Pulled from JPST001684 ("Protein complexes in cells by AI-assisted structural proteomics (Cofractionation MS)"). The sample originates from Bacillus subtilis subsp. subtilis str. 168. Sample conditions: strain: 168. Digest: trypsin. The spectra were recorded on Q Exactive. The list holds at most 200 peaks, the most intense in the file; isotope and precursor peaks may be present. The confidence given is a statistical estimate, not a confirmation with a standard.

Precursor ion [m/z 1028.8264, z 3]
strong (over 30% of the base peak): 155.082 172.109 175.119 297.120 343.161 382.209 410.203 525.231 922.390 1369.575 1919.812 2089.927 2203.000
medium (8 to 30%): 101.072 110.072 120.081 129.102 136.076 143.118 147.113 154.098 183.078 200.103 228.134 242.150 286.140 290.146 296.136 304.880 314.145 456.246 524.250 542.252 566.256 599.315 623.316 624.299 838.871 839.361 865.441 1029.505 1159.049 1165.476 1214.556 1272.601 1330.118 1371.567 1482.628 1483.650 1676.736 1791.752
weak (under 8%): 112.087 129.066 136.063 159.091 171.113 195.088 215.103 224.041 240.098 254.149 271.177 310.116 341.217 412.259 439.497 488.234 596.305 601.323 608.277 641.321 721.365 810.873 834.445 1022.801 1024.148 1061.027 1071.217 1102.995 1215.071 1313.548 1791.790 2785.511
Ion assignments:
101.072  a1
110.072  imm. H
112.087  imm. R-NH3
120.081  imm. F
129.066  AG internal
143.118  GI-CO internal
155.082  PG internal
171.113  GI internal
172.109  a2
175.119  y1
183.078  b2-NH3
195.088  GH internal
200.103  b2
215.103  DV internal
228.134  VQ internal
240.098  b3-NH3
242.150  QI internal
286.140  GID internal
290.146  y2
296.136  b4-H2O
297.120  b4-NH3
310.116  N[Deamidated]GH internal
314.145  b4
341.217  VQI internal
343.161  DVQ internal
410.203  b5-NH3
456.246  IDVQ internal
524.250  b6-H2O
525.231  b6-NH3
542.252  b6
566.256  y4
623.316  b7-H2O
624.299  b7-NH3
641.321  b7
838.871  y15++
865.441  b9-NH3
922.390  y8
1165.476  y10
1369.575  y12
1676.736  y15
1791.752  y16
1919.812  y18
2089.927  y20
2203.000  y21
Peptide: QAGGIDVQILGIGAN[Deamidated]GHIGFNEPGSDFEDR - 0.95
PTMs: deamidation on N15
Formula: C133H202N38O47
Theoretical neutral mass: 3083.4585 Da
Precursor error: -0.4 ppm
Backbone bonds with an ion: 15 of 29
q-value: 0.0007
Protein match: Glucosamine-6-phosphate deaminase 2 (gamA, O31458)
Residues: 122-151
Taxon: Bacillus subtilis